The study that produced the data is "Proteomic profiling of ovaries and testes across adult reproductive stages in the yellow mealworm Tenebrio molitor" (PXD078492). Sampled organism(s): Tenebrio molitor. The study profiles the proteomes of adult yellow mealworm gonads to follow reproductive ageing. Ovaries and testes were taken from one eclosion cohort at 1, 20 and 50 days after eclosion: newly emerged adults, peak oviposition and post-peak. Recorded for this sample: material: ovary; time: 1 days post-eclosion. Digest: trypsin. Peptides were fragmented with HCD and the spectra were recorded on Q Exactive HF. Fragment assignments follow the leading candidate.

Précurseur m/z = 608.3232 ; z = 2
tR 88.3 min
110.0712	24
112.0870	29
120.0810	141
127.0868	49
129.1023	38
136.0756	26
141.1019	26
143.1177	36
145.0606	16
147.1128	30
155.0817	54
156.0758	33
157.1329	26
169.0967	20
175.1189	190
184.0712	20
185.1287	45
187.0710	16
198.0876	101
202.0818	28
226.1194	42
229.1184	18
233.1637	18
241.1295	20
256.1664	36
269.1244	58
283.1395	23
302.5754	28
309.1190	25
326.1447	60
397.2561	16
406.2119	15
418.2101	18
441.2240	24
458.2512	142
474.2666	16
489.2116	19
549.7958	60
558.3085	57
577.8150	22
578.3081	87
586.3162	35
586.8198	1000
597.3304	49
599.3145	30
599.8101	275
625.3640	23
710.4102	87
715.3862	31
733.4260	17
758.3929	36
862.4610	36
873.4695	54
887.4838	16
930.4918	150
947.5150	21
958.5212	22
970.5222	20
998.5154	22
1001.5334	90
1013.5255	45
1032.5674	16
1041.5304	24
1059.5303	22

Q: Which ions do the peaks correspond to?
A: 175.1189 y(1) +R, 458.2512 y(3) +PW, 947.5150 y(7), 474.2666 y(7)^2, 558.3085 y(9)^2 +PA, 198.0876 b(2) +[+43.0058]-GP, 269.1244 b(3) +A, 326.1447 b(4) +G, 489.2116 b(5) +Y, 758.3929 b(7) +LR, 1041.5304 b(9) +PW, 441.2240 y(3)-NH3, 597.3304 y(4)-NH3, 710.4102 y(5)-NH3, 873.4695 y(6)-NH3, 930.4918 y(7)-NH3, 1001.5334 y(8)-NH3, 549.7958 y(9)-NH3^2, 241.1295 a(3), 1013.5255 a(9), 599.3145 parent-H2O^2, 599.8101 parent-NH3^2, 141.1019 int(PA-CO), 169.0967 int(PA), 226.1194 int(PAG), 112.0870 immonium R-NH3, 136.0756 immonium Y

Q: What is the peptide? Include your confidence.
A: [+43.0058]-GPAGYLRPWR
Confidence in the match: 90%